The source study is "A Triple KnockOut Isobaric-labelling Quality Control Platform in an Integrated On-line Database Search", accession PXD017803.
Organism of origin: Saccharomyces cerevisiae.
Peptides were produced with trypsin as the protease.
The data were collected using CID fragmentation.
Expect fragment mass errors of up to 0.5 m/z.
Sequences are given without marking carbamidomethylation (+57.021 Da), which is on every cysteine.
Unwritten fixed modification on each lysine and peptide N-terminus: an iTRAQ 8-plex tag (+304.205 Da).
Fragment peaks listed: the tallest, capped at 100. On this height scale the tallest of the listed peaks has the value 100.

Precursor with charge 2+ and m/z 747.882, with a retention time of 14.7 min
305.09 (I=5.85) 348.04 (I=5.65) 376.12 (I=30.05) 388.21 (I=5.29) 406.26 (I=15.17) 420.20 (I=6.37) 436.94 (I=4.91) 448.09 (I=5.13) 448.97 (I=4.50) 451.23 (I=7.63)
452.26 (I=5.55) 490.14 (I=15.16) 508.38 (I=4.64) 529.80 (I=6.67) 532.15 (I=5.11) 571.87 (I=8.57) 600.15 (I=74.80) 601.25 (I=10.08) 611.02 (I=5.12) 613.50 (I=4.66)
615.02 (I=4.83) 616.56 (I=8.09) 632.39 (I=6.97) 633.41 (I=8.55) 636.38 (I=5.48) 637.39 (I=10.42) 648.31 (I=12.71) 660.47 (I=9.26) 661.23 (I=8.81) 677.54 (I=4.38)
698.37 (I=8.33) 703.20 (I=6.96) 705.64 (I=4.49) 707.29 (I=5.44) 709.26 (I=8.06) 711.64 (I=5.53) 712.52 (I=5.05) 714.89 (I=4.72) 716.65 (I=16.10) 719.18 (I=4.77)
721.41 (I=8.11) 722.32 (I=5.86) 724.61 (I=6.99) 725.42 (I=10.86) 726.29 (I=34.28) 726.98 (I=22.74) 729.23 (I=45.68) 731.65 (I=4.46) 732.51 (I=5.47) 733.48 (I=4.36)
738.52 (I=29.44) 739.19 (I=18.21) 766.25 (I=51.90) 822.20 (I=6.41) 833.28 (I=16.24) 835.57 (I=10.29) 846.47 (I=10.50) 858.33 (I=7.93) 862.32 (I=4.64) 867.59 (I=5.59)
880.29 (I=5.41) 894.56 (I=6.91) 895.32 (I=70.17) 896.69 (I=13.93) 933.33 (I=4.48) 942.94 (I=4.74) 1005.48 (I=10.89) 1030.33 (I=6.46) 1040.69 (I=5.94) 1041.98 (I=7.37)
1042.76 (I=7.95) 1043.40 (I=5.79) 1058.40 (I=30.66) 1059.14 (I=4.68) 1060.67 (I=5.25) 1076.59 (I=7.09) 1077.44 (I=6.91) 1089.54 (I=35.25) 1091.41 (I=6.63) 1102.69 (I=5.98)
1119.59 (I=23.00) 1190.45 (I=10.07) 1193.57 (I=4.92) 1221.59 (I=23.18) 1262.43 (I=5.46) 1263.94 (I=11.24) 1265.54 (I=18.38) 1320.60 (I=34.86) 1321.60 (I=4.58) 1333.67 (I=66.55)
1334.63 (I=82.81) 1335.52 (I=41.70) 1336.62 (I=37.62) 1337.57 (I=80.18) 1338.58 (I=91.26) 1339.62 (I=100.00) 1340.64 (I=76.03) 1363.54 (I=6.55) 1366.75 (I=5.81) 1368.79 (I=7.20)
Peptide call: ANFEEYYVR (prob. 0.99)
Modifications: only the fixed ones
Bonds covered: 8 of 8
Organism: Saccharomyces cerevisiae
Precursor neutral mass: 1493.749 Da
Stretches of unproven order: none
Ion assignments:
y4: 600.15
y5: 729.23
y6: 858.33
y7: 1005.48
y8: 1119.59
b1: 376.12
b2: 490.14
b3: 637.39
b4: 766.25
b5: 895.32
b6: 1058.40
b7: 1221.59
b8: 1320.60
y3-NH3: 420.20
y4 13C: 601.25
b8 13C: 1321.60